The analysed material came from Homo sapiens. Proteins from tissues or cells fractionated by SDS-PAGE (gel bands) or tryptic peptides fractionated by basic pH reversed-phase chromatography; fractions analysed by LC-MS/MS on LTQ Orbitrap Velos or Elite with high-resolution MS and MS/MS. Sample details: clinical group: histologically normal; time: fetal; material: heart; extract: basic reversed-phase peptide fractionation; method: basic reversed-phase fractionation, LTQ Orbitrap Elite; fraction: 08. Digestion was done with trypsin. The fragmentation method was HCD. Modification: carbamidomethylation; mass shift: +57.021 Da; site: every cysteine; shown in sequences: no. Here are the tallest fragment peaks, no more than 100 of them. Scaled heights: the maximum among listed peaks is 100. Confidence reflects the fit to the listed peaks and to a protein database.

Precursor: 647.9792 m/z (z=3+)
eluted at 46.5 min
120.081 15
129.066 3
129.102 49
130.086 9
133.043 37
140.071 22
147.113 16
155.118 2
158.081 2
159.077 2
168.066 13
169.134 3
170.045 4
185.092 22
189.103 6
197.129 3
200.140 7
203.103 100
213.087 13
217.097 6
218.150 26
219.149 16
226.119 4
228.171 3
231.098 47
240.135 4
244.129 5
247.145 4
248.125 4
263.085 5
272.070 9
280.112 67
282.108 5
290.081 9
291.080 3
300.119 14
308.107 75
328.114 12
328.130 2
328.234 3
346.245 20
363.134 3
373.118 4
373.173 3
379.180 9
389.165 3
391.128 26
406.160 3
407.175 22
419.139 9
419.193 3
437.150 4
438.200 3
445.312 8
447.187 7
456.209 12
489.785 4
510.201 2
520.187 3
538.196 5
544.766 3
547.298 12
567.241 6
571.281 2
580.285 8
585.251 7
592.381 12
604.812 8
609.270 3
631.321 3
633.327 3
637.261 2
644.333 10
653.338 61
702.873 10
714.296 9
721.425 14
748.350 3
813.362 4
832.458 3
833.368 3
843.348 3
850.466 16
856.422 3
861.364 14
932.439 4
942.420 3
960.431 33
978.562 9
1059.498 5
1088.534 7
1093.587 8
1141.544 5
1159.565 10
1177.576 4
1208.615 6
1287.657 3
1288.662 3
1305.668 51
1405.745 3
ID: TECFVPDDKEEFVKAK [99%]
Mods: only the fixed ones
Chemical formula: C86H132N20O29S
Calculated mass: 1940.9190 Da
Error: -1.7 ppm
Bond coverage: 14 of 15
Source protein: Myosin-6 (MYH6, P13533)
Protein's organism: Homo sapiens
Peak identities: 120.081 = imm. F, 129.102 = y1-H2O, 130.086 = y1-NH3, 133.043 = imm. C(cam), 147.113 = y1, 169.134 = int. VP-CO, 197.129 = int. VP, 200.140 = y2-H2O, 203.103 = a2, 213.087 = b2-H2O, 218.150 = y2, 219.149 = int. FV-CO, 228.171 = int. VK, 231.098 = b2, 244.129 = int. DK, 247.145 = int. FV, 272.070 = int. EC-H2O, 280.112 = int. CF-CO, 290.081 = int. EC, 308.107 = int. CF, 328.114 = int. PDD, 328.234 = y3-H2O, 346.245 = y3, 363.134 = a3, 373.118 = b3-H2O, 373.173 = int. DKE, 391.128 = b3, 406.160 = int. EEF, 407.175 = int. CFV, 419.139 = int. ECF-H2O, 437.150 = int. ECF, 445.312 = y4, 456.209 = int. PDDK, 489.785 = y8 2+, 510.201 = a4, 520.187 = b4-H2O, 538.196 = b4, 547.298 = y9 2+, 571.281 = y14 3+, 585.251 = int. PDDKE, 592.381 = y5, 604.812 = y10 2+, 609.270 = a5, 637.261 = b5, 644.333 = y11-H2O 2+, 653.338 = y11 2+, 702.873 = y12 2+, 714.296 = int. PDDKEE, 721.425 = y6, 832.458 = y7-H2O, 850.466 = y7, 856.422 = y14 2+, 978.562 = y8, 1093.587 = y9, 1208.615 = y10, 1287.657 = y11-H2O, 1288.662 = y11-H2O iso1, 1305.668 = y11